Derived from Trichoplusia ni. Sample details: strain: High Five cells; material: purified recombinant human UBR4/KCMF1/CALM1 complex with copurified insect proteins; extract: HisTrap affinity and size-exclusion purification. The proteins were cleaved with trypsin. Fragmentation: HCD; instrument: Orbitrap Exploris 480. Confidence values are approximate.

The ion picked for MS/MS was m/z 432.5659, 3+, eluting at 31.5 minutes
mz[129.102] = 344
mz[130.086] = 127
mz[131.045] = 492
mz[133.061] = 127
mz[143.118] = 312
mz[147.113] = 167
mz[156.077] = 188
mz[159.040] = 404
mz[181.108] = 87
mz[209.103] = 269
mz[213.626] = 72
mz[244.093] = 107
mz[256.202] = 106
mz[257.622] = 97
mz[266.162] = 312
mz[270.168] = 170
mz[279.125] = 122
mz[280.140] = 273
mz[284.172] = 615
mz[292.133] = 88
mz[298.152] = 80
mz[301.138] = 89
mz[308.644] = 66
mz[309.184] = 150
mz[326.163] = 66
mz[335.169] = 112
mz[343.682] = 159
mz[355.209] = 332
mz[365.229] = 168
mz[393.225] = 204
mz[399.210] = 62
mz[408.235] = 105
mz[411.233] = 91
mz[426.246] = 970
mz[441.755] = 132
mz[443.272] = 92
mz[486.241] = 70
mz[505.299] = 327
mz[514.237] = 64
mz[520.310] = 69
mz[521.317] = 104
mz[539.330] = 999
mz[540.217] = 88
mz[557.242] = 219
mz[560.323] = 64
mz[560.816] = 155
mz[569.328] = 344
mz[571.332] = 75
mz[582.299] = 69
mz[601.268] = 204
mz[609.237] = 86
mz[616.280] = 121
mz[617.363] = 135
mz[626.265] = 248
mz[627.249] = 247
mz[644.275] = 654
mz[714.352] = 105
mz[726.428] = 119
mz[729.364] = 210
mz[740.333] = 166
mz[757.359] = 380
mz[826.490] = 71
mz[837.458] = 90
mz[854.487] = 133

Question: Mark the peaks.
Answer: y1 +K = 147.11, y2 +H = 284.17, y3 +A = 355.21, y4 +A = 426.25, y4++ = 213.63, y5 +L = 539.33, y5++ = 270.17, y9++ = 505.30, y10++ +Q = 569.33, b1 +[+43.0058]-D = 159.04, b4 +QNR = 557.24, b4++ = 279.13, b5 +S = 644.28, b6 +I = 757.36, y1-H2O = 129.10, y1-NH3 = 130.09, y2-H2O = 266.16, y4-H2O = 408.24, y10-H2O++ = 560.32, y10-NH3++ = 560.82, b4-NH3 = 540.22, b5-H2O = 626.27, b5-NH3 = 627.25, b6-NH3 = 740.33, a1 = 131.05, a5 = 616.28, a6 = 729.36, AH-CO internal = 181.11, AH internal = 209.10, AAH internal = 280.14, LAAH internal = 393.23, QNR internal = 399.21, QNRS internal = 486.24

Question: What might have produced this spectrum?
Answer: [+43.0058]-DQNRSILAAHK [90%]

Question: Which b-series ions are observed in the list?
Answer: b1, b4, b5 and b6.